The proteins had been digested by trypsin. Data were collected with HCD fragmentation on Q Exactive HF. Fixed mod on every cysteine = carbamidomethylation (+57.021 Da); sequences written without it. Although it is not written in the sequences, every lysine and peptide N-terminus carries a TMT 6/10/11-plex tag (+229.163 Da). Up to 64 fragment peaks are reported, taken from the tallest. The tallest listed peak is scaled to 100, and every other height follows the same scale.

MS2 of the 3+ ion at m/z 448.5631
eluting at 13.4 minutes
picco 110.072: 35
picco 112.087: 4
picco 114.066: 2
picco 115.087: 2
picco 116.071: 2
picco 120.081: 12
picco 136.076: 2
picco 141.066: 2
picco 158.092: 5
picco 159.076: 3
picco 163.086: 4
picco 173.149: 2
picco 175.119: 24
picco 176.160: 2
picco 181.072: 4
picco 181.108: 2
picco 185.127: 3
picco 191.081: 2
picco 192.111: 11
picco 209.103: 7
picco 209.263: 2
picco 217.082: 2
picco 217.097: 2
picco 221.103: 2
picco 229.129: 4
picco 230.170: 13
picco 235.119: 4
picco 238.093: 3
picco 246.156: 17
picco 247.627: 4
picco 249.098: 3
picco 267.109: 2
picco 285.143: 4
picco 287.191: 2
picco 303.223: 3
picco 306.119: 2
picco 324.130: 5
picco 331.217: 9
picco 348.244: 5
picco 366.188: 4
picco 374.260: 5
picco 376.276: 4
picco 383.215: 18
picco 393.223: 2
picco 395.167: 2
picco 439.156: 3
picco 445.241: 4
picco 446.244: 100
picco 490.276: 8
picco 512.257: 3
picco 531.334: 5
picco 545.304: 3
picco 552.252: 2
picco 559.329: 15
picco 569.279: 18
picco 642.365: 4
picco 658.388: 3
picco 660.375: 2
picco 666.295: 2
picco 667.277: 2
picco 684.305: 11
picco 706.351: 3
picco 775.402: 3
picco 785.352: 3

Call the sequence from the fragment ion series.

The neutral mass is 1342.667 Da for the 3+ precursor at m/z 448.5631.

y-ion ladder, read starting at the C-terminus, from H2O plus a proton (19.018):
y1 175.119: +156.101 = R
y2 246.156: +71.037 = A
y3 383.215: +137.059 = H
y4 512.257: +129.042 = E
y5 569.279: +57.022 = G
y6 684.305: +115.026 = perhaps D
y7 785.352: +101.047 = T
MH+ - last y ion: 558.32 = residues left unassigned

b series, read from the N-terminus, beginning at a proton (1.007):
b1 331.217: +330.210 = T with the terminal +229.16
b2 446.244: +115.027 = D
b3 559.329: +113.085 = L/I
b4 660.375: +101.046 = T
b5 775.402: +115.027 = perhaps D

That gives TDLT<115.027>GEHAR; these steps do not settle the rest. L = Leu or Ile.

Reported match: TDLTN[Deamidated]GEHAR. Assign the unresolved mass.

The gap of 115.027 is N[Deamidated], calculated 115.027.
The whole peptide comes to 1342.668 Da, against 1342.667 measured.

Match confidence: 0.99
Annotation:
446.244: b2
110.072: Imm-H
175.119: y1
569.279: y5
383.215: y3
246.156: y2
559.329: b3
230.170: whole tag
192.111: y3²⁺
684.305: y6
331.217: b1
209.103: int(HA)
324.130: int(GEH)
158.092: y1-NH3
531.334: a3
642.365: b4-H2O
229.129: y2-NH3
366.188: y3-NH3
285.143: y5²⁺
112.087: Imm-R-NH3
247.627: y4-H2O²⁺
775.402: b5
303.223: a1
249.098: int(EH-H2O)
512.257: y4
785.352: y7
439.156: int(N[Deamidated]GEH)
306.119: int(GEH-H2O)
267.109: int(EH)
667.277: y6-NH3
552.252: y5-NH3
660.375: b4
395.167: int(GEHA)
666.295: y6-H2O
181.108: int(HA-CO)
217.082: int(TN[Deamidated])